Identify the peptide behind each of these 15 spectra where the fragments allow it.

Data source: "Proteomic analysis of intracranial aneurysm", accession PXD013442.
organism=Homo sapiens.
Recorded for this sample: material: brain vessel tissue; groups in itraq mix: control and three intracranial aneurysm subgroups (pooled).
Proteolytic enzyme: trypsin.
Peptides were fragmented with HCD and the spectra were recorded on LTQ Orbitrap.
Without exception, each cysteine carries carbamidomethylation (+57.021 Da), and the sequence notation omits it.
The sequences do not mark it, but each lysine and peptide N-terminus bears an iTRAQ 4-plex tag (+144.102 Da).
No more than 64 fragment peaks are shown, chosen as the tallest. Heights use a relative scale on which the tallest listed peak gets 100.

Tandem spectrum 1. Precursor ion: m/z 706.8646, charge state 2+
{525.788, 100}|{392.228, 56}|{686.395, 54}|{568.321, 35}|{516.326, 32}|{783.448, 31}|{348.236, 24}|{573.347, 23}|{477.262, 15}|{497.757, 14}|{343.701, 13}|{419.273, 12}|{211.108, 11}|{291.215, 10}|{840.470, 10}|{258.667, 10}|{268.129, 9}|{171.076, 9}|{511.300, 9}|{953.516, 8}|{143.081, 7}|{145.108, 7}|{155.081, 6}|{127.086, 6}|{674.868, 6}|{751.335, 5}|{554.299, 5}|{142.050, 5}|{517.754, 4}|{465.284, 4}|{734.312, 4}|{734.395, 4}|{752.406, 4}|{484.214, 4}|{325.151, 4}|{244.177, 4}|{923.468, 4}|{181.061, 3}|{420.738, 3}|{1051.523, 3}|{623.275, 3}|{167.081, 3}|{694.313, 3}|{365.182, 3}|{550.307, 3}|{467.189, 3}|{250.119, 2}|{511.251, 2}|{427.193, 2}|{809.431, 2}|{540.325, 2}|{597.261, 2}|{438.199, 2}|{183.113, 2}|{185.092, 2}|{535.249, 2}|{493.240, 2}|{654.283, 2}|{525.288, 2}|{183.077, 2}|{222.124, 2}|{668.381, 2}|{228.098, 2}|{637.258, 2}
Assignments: y1 at 291.22, y3 at 465.28, y8-NH3 at 1051.52, parent-CH4SO²⁺ at 674.87, cleaved tag at 145.11
Potential peptides: {"AEM(+15.99)EDLVSSK": "60%"}

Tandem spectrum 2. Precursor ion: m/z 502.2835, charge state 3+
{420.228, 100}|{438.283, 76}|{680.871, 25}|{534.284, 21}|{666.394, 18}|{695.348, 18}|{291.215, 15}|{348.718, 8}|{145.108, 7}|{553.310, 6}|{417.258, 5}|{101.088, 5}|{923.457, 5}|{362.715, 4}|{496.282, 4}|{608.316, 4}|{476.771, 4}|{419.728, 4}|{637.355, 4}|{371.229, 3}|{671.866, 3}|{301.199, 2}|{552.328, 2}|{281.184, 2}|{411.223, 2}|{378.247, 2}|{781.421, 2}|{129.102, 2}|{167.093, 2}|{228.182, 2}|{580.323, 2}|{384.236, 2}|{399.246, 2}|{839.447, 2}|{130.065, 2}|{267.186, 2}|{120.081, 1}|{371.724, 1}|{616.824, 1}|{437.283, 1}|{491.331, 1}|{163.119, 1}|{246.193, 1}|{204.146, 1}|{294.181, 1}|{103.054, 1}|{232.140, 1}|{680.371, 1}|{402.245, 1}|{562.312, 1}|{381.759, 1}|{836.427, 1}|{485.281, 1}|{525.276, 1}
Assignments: y1 at 291.22, y2 at 438.28, y3 at 553.31, y4 at 666.39, y5 at 781.42, y8²⁺ at 637.36, b1 at 232.14, b3²⁺ at 281.18, b4²⁺ at 362.72, b5 at 839.45, b5²⁺ at 420.23, b6²⁺ at 476.77, b7²⁺ at 534.28, b5-H2O²⁺ at 411.22, b7-H2O²⁺ at 525.28, a1 at 204.15, parent-H2O³⁺ at 496.28, internal GKYD at 608.32, Imm-F at 120.08, cleaved tag at 145.11
Potential peptides: {"SGKYDLDFK": "99%"}

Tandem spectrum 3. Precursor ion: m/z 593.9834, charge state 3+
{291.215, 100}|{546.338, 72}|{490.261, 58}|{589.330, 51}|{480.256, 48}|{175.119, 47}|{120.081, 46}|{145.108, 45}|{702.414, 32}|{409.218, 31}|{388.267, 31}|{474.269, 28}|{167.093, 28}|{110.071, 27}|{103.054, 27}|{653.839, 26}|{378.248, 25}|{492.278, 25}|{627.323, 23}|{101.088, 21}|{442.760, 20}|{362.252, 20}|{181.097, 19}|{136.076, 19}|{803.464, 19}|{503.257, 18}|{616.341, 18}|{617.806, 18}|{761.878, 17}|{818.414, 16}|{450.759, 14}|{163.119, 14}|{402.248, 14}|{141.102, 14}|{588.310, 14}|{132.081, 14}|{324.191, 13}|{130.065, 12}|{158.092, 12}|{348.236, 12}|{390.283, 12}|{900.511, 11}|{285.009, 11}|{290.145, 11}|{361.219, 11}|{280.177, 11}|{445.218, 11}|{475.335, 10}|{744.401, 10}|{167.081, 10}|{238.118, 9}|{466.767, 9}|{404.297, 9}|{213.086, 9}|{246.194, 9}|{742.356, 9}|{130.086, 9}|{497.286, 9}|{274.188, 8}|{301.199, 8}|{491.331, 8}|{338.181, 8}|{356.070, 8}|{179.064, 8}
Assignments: y1 at 291.22, y2 at 378.25, y4 at 546.34, y10²⁺ at 653.84, y12²⁺ at 761.88, b3 at 474.27, b9²⁺ at 617.81, y1-NH3 at 274.19, y2-NH3 at 361.22, parent-NH3³⁺ at 588.31, cleaved tag at 145.11
Potential peptides: {"LTDCVVMRDPASK": "90%"}

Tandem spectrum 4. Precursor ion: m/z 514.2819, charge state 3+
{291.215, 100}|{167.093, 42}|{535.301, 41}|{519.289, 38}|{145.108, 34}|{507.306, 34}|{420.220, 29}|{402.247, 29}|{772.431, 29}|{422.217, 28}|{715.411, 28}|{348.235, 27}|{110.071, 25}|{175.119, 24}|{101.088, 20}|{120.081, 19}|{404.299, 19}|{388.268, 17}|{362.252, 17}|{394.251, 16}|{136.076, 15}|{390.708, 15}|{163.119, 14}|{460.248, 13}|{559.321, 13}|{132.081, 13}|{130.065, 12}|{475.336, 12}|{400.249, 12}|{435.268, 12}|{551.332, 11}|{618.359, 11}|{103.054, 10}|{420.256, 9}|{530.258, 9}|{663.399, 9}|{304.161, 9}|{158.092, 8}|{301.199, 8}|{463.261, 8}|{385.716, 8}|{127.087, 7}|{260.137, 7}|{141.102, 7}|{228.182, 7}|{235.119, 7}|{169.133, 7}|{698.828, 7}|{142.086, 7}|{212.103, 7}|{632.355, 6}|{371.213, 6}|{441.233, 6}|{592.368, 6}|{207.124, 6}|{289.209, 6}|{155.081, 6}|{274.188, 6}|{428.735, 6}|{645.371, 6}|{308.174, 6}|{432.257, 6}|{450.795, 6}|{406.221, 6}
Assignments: y1 at 175.12, y4 at 420.22, y5 at 519.29, y6 at 618.36, y7 at 715.41, y8 at 772.43, b1 at 308.17, b2 at 422.22, b3 at 535.30, b4 at 632.36, y1-NH3 at 158.09, a3 at 507.31, Imm-H at 110.07, Imm-Y at 136.08, cleaved tag at 145.11
Potential peptides: {"YNIPHGPVVGSTR": "99%"}

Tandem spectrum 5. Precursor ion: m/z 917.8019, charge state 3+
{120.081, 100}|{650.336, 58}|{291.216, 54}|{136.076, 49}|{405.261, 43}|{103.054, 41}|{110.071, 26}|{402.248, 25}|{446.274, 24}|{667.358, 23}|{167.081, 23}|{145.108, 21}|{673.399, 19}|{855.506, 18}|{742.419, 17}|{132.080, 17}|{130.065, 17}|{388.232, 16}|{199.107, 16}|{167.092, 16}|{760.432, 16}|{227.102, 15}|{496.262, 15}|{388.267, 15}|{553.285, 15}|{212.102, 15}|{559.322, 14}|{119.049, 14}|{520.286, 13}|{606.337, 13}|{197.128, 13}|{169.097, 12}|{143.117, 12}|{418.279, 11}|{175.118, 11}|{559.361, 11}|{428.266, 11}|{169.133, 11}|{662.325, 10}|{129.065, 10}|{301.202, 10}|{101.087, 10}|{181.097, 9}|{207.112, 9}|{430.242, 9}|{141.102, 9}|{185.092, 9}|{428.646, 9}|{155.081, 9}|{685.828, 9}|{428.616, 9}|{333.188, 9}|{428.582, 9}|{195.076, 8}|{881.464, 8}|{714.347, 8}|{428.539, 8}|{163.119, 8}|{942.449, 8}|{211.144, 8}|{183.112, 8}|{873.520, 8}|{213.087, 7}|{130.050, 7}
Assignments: y1 at 175.12, y4 at 496.26, y5 at 553.29, y6 at 650.34, y8 at 942.45, b2 at 333.19, b3 at 446.27, b4 at 559.36, b5 at 673.40, b6 at 760.43, b7 at 873.52, b3-H2O at 428.27, b6-H2O at 742.42, b7-H2O at 855.51, a3 at 418.28, Imm-H at 110.07, Imm-F at 120.08, Imm-Y at 136.08, cleaved tag at 145.11
Potential peptides: {"STLINSLFLTDLYSPEYPGPSHR": "99%"}

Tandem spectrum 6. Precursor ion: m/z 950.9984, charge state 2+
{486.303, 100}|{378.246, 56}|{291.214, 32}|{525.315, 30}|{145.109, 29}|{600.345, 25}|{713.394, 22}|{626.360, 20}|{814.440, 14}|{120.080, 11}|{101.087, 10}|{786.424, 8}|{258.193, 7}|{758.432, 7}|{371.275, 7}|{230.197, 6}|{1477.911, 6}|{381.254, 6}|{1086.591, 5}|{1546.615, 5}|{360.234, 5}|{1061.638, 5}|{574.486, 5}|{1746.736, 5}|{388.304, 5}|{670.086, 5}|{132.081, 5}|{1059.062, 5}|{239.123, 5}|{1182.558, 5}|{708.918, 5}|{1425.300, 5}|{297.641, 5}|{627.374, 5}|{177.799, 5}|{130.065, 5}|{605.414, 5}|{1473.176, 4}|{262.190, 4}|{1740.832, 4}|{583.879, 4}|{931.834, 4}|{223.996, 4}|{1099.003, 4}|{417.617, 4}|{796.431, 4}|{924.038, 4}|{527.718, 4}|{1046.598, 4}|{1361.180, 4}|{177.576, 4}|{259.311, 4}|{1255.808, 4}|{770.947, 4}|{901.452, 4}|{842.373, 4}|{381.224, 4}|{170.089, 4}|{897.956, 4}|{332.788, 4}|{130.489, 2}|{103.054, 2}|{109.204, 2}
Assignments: y1 at 291.21, y2 at 378.25, y3 at 525.32, y4 at 626.36, y5 at 713.39, y6 at 814.44, b1 at 258.19, b2 at 371.28, b3 at 486.30, b4 at 600.35, b5 at 786.42, b6 at 901.45, y2-H2O at 360.23, y6-H2O at 796.43, a1 at 230.20, a5 at 758.43, Imm-F at 120.08, cleaved tag at 145.11
Potential peptides: {"LLDNWDSVTSTFSK": "99%"}

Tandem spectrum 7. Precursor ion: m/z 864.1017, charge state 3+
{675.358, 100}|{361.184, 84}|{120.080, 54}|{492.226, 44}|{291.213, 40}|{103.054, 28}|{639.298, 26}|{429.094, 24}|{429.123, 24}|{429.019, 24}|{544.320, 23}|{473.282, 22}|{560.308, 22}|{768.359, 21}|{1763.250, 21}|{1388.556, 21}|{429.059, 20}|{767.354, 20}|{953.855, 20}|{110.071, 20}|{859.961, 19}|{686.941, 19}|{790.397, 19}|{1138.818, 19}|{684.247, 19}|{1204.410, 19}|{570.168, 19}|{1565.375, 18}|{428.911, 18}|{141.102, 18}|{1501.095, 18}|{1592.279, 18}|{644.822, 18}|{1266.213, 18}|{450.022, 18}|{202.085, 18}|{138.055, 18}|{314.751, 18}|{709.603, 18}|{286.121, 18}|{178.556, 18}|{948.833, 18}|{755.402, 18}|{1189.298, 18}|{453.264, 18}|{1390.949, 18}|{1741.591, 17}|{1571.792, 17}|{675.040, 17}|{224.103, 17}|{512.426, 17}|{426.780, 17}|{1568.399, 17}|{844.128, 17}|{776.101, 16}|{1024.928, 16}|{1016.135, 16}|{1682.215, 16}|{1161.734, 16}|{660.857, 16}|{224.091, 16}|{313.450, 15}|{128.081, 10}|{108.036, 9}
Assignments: y4 at 473.28, y5 at 544.32, y6 at 675.36, y7 at 790.40, y9²⁺ at 560.31, b2 at 361.18, b3 at 492.23, b4 at 639.30, b5 at 767.35, Imm-F at 120.08
Potential peptides: {"TDMFQTVDLFEGKDMAAVQR": "90%"}

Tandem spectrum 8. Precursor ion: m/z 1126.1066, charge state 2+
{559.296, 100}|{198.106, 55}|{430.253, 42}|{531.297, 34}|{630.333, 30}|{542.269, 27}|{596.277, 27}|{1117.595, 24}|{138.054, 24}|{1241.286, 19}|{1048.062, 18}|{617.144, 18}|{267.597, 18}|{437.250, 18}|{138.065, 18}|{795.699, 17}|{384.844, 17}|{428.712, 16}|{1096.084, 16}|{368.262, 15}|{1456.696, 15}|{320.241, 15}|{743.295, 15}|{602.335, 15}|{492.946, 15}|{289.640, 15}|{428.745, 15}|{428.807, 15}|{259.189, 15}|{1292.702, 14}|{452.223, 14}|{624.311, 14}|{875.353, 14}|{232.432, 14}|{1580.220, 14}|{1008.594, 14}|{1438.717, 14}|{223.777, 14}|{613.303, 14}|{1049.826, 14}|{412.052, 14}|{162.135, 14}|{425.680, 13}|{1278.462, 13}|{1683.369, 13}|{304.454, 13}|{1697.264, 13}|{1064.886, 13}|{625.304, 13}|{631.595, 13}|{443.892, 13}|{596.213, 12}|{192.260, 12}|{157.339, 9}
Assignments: y4 at 452.22, y6 at 596.28, b2 at 430.25, b3 at 559.30, b4 at 630.33, b3-NH3 at 542.27, b4-NH3 at 613.30, a3 at 531.30, a4 at 602.34, parent-NH3²⁺ at 1117.60
Potential peptides: {"REEAPSLRPAPPPISGGGYR": "90%"}

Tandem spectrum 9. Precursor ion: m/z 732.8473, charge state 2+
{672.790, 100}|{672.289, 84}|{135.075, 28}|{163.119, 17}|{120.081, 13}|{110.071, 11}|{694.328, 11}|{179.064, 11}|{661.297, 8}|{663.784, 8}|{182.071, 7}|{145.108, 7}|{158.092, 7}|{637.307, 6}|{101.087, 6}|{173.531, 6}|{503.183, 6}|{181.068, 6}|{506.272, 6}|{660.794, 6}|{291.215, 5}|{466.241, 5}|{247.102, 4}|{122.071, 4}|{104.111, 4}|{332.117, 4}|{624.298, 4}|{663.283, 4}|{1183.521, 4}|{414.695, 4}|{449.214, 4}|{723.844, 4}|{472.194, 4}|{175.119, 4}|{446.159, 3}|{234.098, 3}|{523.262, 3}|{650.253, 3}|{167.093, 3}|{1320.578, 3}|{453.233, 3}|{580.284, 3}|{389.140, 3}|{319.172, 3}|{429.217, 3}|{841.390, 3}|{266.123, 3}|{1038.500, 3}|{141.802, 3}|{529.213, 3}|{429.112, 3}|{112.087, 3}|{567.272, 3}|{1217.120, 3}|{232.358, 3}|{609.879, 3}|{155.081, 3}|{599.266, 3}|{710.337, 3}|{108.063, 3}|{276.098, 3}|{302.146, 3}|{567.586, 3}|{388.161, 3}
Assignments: y1 at 175.12, y3 at 319.17, y4 at 466.24, y5 at 523.26, y6 at 580.28, y7 at 637.31, y8 at 694.33, y9 at 841.39, y15 at 1183.52, b4 at 453.23, b6 at 567.27, b7 at 624.30, b9²⁺ at 414.70, y1-NH3 at 158.09, y3-NH3 at 302.15, y4-NH3 at 449.21, parent-H2O²⁺ at 723.84, Imm-H at 110.07, Imm-R-NH3 at 112.09, Imm-F at 120.08, cleaved tag at 145.11
Potential peptides: {"HGGGGGGFGGGGFGSR": "99%"}

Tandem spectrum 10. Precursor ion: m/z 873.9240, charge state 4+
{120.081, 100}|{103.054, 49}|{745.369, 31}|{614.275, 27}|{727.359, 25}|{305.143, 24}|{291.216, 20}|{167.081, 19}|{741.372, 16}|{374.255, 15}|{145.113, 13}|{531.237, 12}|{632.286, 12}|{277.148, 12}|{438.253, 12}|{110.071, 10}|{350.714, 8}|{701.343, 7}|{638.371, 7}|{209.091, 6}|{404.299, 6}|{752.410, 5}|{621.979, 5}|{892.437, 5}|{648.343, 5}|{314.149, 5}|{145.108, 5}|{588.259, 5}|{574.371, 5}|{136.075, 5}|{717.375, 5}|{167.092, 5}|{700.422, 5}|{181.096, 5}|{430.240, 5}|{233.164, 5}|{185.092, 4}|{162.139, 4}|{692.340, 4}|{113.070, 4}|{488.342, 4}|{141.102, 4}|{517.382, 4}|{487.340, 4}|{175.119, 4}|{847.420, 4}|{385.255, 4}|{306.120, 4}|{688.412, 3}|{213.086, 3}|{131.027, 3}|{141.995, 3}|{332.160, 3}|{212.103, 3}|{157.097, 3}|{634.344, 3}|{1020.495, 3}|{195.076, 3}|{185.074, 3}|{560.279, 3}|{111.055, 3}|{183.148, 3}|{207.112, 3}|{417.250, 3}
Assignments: y1 at 291.22, y2 at 438.25, y4 at 638.37, y5 at 752.41, y10²⁺ at 692.34, y25⁴⁺ at 741.37, b1 at 305.14, b3 at 531.24, b4 at 632.29, b5 at 745.37, b6 at 892.44, b7 at 1020.50, y2-CH4SO at 374.26, y3-CH4SO at 487.34, y4-CH4SO at 574.37, y5-CH4SO at 688.41, y14-H2O²⁺ at 847.42, b4-H2O at 614.28, b5-H2O at 727.36, a1 at 277.15, a5 at 717.38, internal PS-CO at 157.10, internal PS-H2O at 167.08, internal PS at 185.09, internal PSF-H2O at 314.15, internal PSF at 332.16, Imm-H at 110.07, Imm-F at 120.08, Imm-Y at 136.08
Potential peptides: {"CPETLFQPSFIGMESAGIHETTYNSIM(+15.99)K": "90%"}

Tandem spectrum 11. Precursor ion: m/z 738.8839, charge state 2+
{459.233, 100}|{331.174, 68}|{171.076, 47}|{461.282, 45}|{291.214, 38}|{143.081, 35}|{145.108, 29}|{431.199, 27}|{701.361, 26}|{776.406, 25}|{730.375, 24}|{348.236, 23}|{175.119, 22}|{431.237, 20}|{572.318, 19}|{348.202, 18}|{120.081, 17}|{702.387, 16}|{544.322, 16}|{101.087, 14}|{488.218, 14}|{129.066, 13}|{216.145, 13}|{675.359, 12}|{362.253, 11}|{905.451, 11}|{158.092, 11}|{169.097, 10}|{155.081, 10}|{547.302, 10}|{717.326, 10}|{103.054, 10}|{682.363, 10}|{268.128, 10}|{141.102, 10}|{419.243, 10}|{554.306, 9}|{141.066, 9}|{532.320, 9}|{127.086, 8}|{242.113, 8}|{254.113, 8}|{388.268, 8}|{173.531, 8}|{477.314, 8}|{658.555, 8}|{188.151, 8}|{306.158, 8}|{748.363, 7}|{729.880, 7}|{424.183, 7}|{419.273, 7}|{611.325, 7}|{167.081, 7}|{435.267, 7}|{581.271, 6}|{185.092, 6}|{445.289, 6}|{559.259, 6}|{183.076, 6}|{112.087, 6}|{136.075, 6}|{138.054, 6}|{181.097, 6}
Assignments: y1 at 175.12, y2 at 306.16, y3 at 419.24, y4 at 547.30, y5 at 675.36, y6 at 776.41, y7 at 905.45, b1 at 216.15, b2 at 331.17, b3 at 459.23, b4 at 572.32, b5 at 701.36, y1-NH3 at 158.09, b4-H2O at 554.31, a1 at 188.15, a3 at 431.24, a4 at 544.32, parent-H2O²⁺ at 729.88, parent-NH3²⁺ at 730.38, Imm-R-NH3 at 112.09, cleaved tag at 145.11
Potential peptides: {"ADQIETQQLMR": "99%"}

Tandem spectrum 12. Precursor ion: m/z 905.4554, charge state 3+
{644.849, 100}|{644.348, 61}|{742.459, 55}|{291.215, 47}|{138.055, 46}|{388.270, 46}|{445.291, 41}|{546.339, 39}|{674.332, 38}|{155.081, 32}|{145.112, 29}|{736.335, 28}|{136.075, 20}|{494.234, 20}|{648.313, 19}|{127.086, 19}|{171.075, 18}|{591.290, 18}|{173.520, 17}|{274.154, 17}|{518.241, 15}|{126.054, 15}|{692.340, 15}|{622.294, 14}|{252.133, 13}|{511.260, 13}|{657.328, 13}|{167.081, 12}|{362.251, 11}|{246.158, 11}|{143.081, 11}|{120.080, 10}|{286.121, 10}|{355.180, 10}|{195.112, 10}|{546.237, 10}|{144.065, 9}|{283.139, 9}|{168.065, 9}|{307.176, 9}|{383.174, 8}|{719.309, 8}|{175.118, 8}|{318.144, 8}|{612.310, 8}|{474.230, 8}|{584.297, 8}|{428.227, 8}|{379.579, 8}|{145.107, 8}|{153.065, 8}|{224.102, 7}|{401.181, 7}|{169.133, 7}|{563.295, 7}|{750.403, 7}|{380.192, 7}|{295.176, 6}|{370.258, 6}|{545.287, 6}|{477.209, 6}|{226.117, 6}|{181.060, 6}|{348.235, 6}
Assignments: y1 at 291.22, y2 at 388.27, y3 at 445.29, y4 at 546.34, y6 at 742.46, y11²⁺ at 644.35, b1 at 274.15, b3 at 428.23, b4 at 591.29, b5 at 692.34, y2-H2O at 370.26, b5-H2O at 674.33, a1 at 246.16, a4 at 563.30, internal PGA at 226.12, internal PPG at 252.13, internal PGAG at 283.14, internal PGM at 286.12, internal PGY at 318.14, internal PPGAG at 380.19, internal PPGM at 383.17, internal PPGAGN at 494.23, internal PPGMY at 546.24, Imm-Y at 136.08
Potential peptides: {"EPGYTPPGAGNQNPPGMYPVTGPK": "90%"}

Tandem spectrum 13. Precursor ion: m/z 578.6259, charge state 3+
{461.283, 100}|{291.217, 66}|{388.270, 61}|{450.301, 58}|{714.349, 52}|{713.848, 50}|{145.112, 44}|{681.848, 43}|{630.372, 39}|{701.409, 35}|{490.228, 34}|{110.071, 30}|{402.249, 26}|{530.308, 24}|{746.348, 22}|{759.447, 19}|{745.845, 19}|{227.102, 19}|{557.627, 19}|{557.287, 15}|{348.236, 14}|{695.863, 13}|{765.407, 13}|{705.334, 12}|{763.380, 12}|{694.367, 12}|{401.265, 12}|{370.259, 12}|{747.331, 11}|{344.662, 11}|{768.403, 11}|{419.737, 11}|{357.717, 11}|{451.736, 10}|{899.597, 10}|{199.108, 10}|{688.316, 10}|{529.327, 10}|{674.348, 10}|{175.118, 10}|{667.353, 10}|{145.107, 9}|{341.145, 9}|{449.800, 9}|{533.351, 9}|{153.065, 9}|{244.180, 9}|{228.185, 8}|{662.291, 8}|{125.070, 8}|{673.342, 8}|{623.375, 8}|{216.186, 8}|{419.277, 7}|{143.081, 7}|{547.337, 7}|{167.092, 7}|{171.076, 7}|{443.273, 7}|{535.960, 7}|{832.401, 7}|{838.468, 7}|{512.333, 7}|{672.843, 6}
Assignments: y1 at 291.22, y2 at 419.28, y3 at 547.34, y4 at 694.37, y5 at 765.41, y6²⁺ at 451.74, y11²⁺ at 745.85, b1 at 244.18, b6 at 832.40, y2-H2O at 401.27, y2-NH3 at 402.25, y3-H2O at 529.33, y3-NH3 at 530.31, y4-CH4SO at 630.37, y5-CH4SO at 701.41, y6-CH4SO at 838.47, y6-CH4SO²⁺ at 419.74, y10-H2O²⁺ at 688.32, y11-CH4SO²⁺ at 713.85, b5-H2O at 667.35, b6-CH4SO at 768.40, a1 at 216.19, internal PEN at 341.15, Imm-H at 110.07, y11-CH4SO²⁺ iso1 at 714.35, y11²⁺ iso1 at 746.35
Potential peptides: {"VPENTM(+15.99)HAM(+15.99)QQK": "99%"}

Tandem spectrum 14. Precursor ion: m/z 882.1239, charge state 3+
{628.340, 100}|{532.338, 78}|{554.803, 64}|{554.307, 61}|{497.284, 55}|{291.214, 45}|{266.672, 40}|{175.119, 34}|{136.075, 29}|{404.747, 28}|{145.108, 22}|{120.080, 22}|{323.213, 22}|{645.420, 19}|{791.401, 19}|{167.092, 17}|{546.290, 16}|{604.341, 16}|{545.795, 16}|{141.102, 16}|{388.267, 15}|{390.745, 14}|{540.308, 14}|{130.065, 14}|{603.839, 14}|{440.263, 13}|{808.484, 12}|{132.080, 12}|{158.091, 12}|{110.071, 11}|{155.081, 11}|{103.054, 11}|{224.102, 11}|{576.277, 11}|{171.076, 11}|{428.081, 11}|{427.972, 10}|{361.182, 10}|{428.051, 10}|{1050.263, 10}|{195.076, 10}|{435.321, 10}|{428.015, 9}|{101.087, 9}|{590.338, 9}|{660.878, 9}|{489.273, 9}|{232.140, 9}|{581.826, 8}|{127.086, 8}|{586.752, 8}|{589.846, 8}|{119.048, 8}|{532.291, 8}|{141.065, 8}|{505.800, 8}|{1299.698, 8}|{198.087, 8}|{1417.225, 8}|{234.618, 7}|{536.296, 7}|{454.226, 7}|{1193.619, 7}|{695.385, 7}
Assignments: y1 at 175.12, y3 at 361.18, y6 at 628.34, y7 at 791.40, b2 at 532.34, b2²⁺ at 266.67, b3 at 645.42, b3²⁺ at 323.21, b4 at 808.48, b4²⁺ at 404.75, b5²⁺ at 440.26, b6²⁺ at 497.28, b7²⁺ at 554.31, b8²⁺ at 603.84, y1-NH3 at 158.09, b7-NH3²⁺ at 545.80, b10-NH3²⁺ at 695.39, internal PG-CO at 127.09, internal PG at 155.08, Imm-Y at 136.08, cleaved tag at 145.11, b7²⁺ iso1 at 554.80, b8²⁺ iso1 at 604.34
Potential peptides: {"KDLYANNVLSGGTTMYPGIADR": "99%"}

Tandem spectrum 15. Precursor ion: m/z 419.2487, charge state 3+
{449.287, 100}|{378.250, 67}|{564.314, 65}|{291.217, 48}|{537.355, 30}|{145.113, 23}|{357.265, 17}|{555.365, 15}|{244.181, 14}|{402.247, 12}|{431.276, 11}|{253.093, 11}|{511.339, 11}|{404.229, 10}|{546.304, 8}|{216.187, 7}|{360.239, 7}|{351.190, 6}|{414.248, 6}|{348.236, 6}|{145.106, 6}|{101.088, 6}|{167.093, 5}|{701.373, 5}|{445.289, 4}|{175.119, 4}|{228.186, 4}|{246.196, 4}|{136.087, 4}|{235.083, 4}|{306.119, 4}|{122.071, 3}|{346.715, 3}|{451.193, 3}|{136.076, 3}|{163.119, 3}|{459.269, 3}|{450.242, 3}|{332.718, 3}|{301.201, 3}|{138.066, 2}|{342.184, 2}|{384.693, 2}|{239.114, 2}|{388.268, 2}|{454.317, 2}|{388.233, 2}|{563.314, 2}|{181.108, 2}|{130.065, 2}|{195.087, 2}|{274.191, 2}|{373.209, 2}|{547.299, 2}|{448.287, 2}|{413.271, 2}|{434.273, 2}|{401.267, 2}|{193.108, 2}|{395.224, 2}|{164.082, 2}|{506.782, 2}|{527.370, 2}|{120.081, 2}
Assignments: y1 at 291.22, y2 at 378.25, y3 at 449.29, y4 at 564.31, y5 at 701.37, y5²⁺ at 351.19, y7²⁺ at 450.24, y8²⁺ at 506.78, b1 at 244.18, b2 at 357.27, b3 at 454.32, b4 at 555.37, b5²⁺ at 346.72, b6²⁺ at 404.23, y1-NH3 at 274.19, y2-H2O at 360.24, y3-H2O at 431.28, y4-H2O at 546.30, y5-H2O²⁺ at 342.18, b4-H2O at 537.36, b6-H2O²⁺ at 395.22, a1 at 216.19, a4 at 527.37, internal TH at 239.11, internal HD at 253.09, internal PTHD at 451.19
Potential peptides: {"VLPTHDASK": "99%"}